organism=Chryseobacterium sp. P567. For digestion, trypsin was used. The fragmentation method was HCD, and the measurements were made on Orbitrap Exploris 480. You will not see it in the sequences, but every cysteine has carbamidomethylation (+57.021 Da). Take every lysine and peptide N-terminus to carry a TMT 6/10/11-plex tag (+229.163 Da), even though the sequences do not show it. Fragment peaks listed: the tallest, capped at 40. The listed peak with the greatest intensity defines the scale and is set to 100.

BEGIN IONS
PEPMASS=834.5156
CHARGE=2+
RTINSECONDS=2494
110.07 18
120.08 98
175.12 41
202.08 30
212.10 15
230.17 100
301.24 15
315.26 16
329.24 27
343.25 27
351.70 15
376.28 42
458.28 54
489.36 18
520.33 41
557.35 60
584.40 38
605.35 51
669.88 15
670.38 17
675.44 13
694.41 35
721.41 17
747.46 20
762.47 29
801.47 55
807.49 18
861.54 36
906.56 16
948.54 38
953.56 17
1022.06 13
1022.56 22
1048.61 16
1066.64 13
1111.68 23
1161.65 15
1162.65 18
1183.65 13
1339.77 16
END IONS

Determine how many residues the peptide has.
10 amino acid residues.

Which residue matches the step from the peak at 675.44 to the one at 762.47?
The distance between the peaks is 87.03, which fits the residue mass of serine (S), 87.03.

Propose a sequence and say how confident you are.
VIDHIVSWLK
Reliability: 99%

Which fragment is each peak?
  230.17 cleaved tag
  557.35 b3
  605.35 y8-NH3 2+
  376.28 y1
  861.54 y5
  694.41 b4
  762.47 y4
  329.24 b1
  1111.68 y7
  807.49 b5
  110.07 immonium H
  1162.65 b8-H2O isotope
  489.36 y2
  906.56 b6
  301.24 a1
  1161.65 b8-H2O
  675.44 y3

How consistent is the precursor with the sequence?
With a calculated m/z of 834.5161, the error comes to -0.6 ppm.

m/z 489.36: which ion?
The ion observed at m/z 489.36 is y2. It represents the last 2 residues (LK), charge 1+.

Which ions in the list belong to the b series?
b1, b3, b4, b5 and b6.